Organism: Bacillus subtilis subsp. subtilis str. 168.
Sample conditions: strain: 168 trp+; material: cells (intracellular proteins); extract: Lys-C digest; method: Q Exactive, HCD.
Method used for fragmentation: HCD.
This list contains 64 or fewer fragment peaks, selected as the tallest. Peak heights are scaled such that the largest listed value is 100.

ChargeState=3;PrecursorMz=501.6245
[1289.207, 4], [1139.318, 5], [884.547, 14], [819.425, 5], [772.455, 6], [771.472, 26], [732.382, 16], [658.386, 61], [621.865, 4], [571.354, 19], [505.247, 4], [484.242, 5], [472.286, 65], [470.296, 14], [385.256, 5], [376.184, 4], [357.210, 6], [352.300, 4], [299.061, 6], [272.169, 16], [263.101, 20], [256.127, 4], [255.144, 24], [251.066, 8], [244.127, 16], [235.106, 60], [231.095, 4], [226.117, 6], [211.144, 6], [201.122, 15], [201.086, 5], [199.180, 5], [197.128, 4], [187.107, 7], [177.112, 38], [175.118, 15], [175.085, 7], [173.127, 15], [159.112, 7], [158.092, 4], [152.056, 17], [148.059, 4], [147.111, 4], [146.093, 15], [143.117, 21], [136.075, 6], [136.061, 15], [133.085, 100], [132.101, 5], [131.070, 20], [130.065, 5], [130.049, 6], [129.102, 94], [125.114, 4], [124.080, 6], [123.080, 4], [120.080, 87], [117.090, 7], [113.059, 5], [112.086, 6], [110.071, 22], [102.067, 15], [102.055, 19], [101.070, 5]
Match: DFLDKLISVSLPR, 0.99
Modifications: none
Precursor mass error: +0.8 ppm
Bonds covered: 10 of 12
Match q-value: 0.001
Neutral mass: 1501.852 Da
Cleavage: one end was not made by the enzyme
Assignments:
[1289.207, 4] ?, [1139.318, 5] ?, [884.547, 14] y8, [819.425, 5] ?, [772.455, 6] ?, [771.472, 26] y7, [732.382, 16] b6, [658.386, 61] y6, [621.865, 4] ?, [571.354, 19] y5, [505.247, 4] ?, [484.242, 5] ?, [472.286, 65] y4, [470.296, 14] int(LDKL), [385.256, 5] y3, [376.184, 4] b3, [357.210, 6] int(LDK), [352.300, 4] ?, [299.061, 6] ?, [272.169, 16] y2, [263.101, 20] b2, [256.127, 4] ?, [255.144, 24] y2-NH3, [251.066, 8] ?, [244.127, 16] int(DK), [235.106, 60] a2, [231.095, 4] ?, [226.117, 6] ?, [211.144, 6] int(LP), [201.122, 15] int(IS), [201.086, 5] ?, [199.180, 5] ?, [197.128, 4] ?, [187.107, 7] int(SV), [177.112, 38] ?, [175.118, 15] y1, [175.085, 7] ?, [173.127, 15] int(IS-CO), [159.112, 7] int(SV-CO), [158.092, 4] y1-NH3, [152.056, 17] ?, [148.059, 4] ?, [147.111, 4] ?, [146.093, 15] ?, [143.117, 21] ?, [136.075, 6] ?, [136.061, 15] ?, [133.085, 100] ?, [132.101, 5] ?, [131.070, 20] ?, [130.065, 5] ?, [130.049, 6] ?, [129.102, 94] ?, [125.114, 4] ?, [124.080, 6] ?, [123.080, 4] ?, [120.080, 87] Imm-F, [117.090, 7] ?, [113.059, 5] ?, [112.086, 6] Imm-R-NH3, [110.071, 22] ?, [102.067, 15] ?, [102.055, 19] ?, [101.070, 5] ?